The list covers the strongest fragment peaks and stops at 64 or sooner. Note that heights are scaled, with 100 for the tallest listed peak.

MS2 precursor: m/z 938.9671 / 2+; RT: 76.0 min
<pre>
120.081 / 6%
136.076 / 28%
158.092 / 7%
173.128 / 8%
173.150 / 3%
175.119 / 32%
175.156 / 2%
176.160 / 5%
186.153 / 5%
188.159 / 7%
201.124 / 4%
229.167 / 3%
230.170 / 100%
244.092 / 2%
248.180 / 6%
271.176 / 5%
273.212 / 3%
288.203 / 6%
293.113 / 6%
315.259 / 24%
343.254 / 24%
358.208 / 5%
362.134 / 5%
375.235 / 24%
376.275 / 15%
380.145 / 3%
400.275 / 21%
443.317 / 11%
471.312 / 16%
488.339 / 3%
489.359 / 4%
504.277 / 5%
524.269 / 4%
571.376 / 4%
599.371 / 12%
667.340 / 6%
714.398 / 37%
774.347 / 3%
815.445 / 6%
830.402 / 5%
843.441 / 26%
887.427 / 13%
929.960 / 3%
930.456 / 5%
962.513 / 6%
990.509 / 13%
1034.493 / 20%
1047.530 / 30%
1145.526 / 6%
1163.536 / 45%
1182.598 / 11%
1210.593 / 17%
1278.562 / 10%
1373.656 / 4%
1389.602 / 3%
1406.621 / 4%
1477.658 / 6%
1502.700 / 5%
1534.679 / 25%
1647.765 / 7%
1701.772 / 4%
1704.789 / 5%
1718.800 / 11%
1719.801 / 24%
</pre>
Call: (tmt)-LGAQDEFGYYESIR
Confidence: 99%
Chemical formula: C82[13C]4H126N19[15N]O27 | Mass error: -0.5 ppm | Intensity explained: 85% | Cleavages seen: 13 of 13 | Observed mass: 1875.920 Da | Order not fixed by the main ion series: none
Labelled peaks: 120.081: imm F, 136.076: imm Y, 158.092: y1-NH3, 173.128: SI-CO internal, 175.119: y1, 201.124: SI internal, 230.170: cleaved tag, 244.092: QD internal, 271.176: y2-NH3, 288.203: y2, 293.113: YE internal, 315.259: a1, 343.254: b1, 358.208: y3-NH3, 362.134: YES-H2O internal, 375.235: y3, 380.145: YES internal, 400.275: b2, 443.317: a3, 471.312: b3, 504.277: y4, 571.376: a4, 599.371: b4, 667.340: y5, 714.398: b5, 815.445: a6, 830.402: y6, 843.441: b6, 887.427: y7, 929.960: parent-H2O++, 930.456: parent-NH3++, 962.513: a7, 990.509: b7, 1034.493: y8, 1047.530: b8, 1145.526: y9-H2O, 1163.536: y9, 1182.598: a9, 1210.593: b9, 1278.562: y10, 1373.656: b10, 1389.602: y11-NH3, 1406.621: y11, 1477.658: y12, 1502.700: b11, 1534.679: y13

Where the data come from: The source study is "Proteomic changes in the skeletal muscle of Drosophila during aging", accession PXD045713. The biological material was derived from Drosophila melanogaster. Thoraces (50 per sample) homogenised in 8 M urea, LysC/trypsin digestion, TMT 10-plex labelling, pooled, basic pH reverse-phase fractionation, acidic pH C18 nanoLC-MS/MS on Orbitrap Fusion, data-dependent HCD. Experimental condition: run type: fraction series; strain: w1118; material: thorax (skeletal muscle), male; mixed conditions: age 1 week and 8 weeks; fraction: 12. enzyme=trypsin. Instrument = Orbitrap Fusion; fragmentation = HCD.